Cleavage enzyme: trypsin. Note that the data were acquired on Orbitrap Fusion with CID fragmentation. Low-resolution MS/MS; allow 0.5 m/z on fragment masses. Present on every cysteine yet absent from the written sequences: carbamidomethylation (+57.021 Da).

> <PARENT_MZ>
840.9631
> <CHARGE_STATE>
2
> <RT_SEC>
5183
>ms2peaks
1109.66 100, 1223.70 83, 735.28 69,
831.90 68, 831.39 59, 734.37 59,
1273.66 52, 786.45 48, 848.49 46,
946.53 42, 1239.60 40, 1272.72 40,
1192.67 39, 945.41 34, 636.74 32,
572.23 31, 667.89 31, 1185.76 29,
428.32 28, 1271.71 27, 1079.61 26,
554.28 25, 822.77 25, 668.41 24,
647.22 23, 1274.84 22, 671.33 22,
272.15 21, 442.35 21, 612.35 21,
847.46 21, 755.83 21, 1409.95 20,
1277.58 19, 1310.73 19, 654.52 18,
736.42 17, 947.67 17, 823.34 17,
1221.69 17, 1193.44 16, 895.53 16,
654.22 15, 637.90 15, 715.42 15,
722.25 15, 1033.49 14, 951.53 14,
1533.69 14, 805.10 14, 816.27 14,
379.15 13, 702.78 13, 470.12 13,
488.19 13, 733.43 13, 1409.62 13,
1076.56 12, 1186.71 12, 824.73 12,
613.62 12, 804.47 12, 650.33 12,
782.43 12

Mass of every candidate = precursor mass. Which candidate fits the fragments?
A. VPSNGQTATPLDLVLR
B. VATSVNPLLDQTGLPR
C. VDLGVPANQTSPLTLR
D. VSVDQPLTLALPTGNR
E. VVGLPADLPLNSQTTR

VATSVNPLLDQTGLPR, listed as B.

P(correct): 99%
Assigned peaks: y10 1109.66, y11 1223.70, p-H2O^2 831.90, y7 786.45, b12 1239.60, b6 572.23, b6-H2O 554.28, y6 671.33, y2 or b3 272.15, y4 442.35, y11^2 612.35, b12-H2O 1221.69, b9 895.53, b8 782.43